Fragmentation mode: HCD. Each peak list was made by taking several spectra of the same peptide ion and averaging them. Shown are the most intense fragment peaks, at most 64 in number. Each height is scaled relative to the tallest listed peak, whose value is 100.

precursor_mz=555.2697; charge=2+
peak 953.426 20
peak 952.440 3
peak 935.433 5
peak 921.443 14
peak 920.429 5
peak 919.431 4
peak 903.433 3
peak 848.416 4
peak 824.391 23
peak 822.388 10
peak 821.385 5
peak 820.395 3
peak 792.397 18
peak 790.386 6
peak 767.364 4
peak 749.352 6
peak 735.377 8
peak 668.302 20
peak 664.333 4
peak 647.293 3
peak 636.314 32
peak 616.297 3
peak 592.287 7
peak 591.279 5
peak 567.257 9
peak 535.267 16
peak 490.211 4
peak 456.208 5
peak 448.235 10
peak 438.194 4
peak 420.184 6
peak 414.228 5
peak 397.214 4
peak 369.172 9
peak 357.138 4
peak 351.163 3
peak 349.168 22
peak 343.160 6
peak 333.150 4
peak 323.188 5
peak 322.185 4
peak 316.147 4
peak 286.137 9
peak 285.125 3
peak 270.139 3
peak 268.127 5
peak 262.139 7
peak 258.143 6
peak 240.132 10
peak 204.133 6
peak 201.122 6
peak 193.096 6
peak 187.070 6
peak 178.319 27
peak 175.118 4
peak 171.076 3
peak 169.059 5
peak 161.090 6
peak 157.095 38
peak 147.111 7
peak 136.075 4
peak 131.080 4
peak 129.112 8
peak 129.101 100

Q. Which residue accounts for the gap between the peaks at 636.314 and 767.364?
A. Peak-to-peak difference 131.050; matches valine (V) with dioxidation, residue mass 131.058.

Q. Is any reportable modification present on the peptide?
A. Yes, the peptide has dioxidation on V5.

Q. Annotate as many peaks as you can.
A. 129.10 (a2+) | 157.10 (b2+) | 636.31 (y6+) | 824.39 (y8+) | 349.17 (y3+) | 953.43 (y9+) | 535.27 (y5+) | 448.24 (y4+) | 286.14 (b3+) | 262.14 (y2+) | 147.11 (y1+) | 187.07 (int. EG) | 343.16 (b4+) | 258.14 (a3+) | 749.35 (y7-H2O+) | 268.13 (b3-H2O+) | 169.06 (int. EG-H2O) | 456.21 (b5-H2O+) | 767.36 (y7+)

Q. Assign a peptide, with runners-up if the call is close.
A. {"GVEGV[Dioxidation]TSVSDK": "confident"}

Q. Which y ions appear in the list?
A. y1, y2, y3, y4, y5, y6, y7, y8 and y9.

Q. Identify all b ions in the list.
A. b2, b3 and b4.